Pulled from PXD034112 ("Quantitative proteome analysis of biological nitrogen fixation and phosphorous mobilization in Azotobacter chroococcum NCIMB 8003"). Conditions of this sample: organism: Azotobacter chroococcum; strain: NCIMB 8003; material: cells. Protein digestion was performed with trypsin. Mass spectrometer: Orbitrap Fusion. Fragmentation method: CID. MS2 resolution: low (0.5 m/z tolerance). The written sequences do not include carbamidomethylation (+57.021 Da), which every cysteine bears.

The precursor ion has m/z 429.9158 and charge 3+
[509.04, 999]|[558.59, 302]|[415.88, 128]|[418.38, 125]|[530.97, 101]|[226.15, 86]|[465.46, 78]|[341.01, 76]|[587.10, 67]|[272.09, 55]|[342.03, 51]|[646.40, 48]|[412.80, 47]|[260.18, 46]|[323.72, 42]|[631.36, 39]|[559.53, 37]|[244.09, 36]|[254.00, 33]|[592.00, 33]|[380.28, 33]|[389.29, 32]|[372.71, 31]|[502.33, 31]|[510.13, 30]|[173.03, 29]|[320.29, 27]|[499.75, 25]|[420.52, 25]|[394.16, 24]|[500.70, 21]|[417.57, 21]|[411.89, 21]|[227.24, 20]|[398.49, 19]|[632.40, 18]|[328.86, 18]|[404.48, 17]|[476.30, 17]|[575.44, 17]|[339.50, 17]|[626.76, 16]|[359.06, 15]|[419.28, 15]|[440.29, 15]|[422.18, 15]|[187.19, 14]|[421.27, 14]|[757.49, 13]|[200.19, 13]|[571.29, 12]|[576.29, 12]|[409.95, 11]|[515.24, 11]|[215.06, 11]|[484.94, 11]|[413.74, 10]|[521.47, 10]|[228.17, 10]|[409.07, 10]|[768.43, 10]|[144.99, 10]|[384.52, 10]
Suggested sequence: DGVSVAKEIELK - high, 99%
Precursor mass error: +13.5 ppm; Backbone bonds with an ion: 9 of 11; Order not shown by the fragments: D1-G2, L11-K12
Matched peaks: {"y9²⁺": 509.04, "y10²⁺": 558.59, "y7²⁺": 415.88, "y8²⁺": 465.46, "b3": 272.09, "y2": 260.18, "y5": 631.36, "a3": 244.09, "y6²⁺": 380.28, "y3": 389.29, "y4": 502.33, "b2": 173.03, "y5 M+1": 632.40}